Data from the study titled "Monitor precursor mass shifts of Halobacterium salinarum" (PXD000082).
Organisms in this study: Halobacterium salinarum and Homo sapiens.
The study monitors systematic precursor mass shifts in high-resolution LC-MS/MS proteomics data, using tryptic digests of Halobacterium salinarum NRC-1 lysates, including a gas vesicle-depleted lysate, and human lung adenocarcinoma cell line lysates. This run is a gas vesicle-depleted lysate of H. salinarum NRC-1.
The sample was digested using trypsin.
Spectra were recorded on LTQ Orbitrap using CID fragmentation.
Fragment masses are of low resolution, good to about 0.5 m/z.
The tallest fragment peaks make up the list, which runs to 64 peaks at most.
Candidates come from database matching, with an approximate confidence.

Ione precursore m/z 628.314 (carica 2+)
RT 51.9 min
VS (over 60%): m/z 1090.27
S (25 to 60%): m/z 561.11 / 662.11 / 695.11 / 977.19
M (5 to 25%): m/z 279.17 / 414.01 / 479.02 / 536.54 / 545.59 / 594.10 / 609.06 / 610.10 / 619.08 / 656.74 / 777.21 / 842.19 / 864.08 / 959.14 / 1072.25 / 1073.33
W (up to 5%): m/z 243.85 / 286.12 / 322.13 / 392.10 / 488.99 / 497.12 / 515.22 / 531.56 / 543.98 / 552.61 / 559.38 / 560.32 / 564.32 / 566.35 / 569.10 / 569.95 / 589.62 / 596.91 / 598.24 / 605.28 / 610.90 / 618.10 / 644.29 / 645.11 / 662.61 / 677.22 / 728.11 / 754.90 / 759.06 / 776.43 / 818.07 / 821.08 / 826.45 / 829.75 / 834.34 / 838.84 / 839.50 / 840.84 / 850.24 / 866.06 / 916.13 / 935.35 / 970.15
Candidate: GIDQFTDSILF (confidence 0.99)
Monoisotopic mass: 1254.6132 Da; Backbone bonds with an ion: 8 of 10; Species: Halobacterium salinarum; Observed mass: 1254.613 Da; Stretches of unproven order: G1-D3
Assignments: 414.01 [b4+] | 479.02 [y4+] | 543.98 [b5-NH3+] | 561.11 [b5+] | 594.10 [y5+] | 619.08 [parent-H2O++] | 645.11 [b6-NH3+] | 662.11 [b6+] | 677.22 [y6-H2O+] | 695.11 [y6+] | 759.06 [b7-H2O+] | 777.21 [b7+] | 842.19 [y7+] | 864.08 [b8+] | 959.14 [b9-H2O+] | 970.15 [y8+] | 977.19 [b9+] | 1072.25 [b10-H2O+] | 1090.27 [b10+]